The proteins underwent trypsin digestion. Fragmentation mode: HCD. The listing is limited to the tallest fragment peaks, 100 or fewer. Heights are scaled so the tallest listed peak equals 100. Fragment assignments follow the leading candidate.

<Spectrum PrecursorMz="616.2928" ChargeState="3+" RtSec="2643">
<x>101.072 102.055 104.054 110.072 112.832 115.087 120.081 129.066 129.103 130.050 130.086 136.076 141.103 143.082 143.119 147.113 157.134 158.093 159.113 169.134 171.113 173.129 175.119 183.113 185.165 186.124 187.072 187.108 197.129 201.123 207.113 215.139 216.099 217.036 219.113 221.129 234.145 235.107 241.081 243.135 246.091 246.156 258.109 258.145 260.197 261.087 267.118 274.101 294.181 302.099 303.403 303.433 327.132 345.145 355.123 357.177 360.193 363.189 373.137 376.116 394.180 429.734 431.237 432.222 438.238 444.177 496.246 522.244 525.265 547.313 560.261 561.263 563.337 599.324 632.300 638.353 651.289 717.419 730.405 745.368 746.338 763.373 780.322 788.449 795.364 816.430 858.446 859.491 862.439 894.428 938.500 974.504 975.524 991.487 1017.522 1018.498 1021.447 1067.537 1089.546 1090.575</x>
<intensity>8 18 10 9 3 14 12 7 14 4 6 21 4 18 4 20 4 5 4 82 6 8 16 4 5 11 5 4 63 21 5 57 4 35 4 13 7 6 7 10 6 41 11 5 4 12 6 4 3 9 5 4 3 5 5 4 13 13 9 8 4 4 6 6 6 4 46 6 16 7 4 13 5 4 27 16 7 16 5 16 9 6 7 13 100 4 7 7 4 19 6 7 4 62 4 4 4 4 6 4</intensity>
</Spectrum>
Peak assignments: 147.113 [y1]; 234.145 [y2]; 438.238 [y4]; 525.265 [y5]; 638.353 [y6]; 938.500 [y10]; 1067.537 [y11]; 394.180 [b3]; 522.244 [b4]; 651.289 [b5]; 780.322 [b6]; 129.103 [y1-H2O]; 130.086 [y1-NH3]; 101.072 [immonium Q]; 102.055 [immonium E]; 110.072 [immonium H]; 120.081 [immonium F]
Call: HQQQEEEGGSVLSGFSK [0.90]
Molecular formula: C77H119N23O30
Theoretical neutral mass: 1845.8493 Da
Mass error: +3.9 ppm
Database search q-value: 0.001
Measured neutral mass: 1845.857 Da